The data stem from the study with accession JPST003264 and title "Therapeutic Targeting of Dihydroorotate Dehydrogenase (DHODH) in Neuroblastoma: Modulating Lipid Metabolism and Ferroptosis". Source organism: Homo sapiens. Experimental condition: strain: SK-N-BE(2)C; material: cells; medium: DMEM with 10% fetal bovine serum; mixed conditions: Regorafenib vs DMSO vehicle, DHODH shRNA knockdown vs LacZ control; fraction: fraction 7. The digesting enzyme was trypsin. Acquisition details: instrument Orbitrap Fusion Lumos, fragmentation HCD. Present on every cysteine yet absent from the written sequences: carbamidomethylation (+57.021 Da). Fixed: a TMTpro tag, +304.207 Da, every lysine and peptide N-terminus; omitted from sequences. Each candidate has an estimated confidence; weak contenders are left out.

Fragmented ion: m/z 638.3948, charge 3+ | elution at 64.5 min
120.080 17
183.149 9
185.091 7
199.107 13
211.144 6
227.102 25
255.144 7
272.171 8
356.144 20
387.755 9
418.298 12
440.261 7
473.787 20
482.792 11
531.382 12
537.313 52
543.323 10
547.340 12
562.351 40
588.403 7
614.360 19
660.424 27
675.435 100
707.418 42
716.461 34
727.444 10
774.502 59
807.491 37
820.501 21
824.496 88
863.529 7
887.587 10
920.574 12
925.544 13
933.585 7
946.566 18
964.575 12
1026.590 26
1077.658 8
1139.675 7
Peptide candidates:
1. SGLLVLTTPLASLAPR (99%)
Modified residues: only the fixed ones
Calculated mass: 1912.1682 Da
Error: -2.9 ppm
Matched intensity: 49%
Bonds covered: 10 of 15
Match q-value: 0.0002
Protein: Bifunctional coenzyme A synthase (COASY, Q13057)
Observed mass: 1912.163 Da
Order not shown by the fragments: S1-L3, S12-A14, P15-R16
Peak annotations:
* 183.149 = int PL-CO
* 199.107 = int TP
* 211.144 = int PL
* 255.144 = y2-NH3
* 272.171 = y2
* 543.323 = y5
* 562.351 = b3
* 614.360 = y6
* 675.435 = b4
* 727.444 = y7
* 774.502 = b5
* 824.496 = y8
* 887.587 = b6
* 925.544 = y9
* 1026.590 = y10
* 1139.675 = y11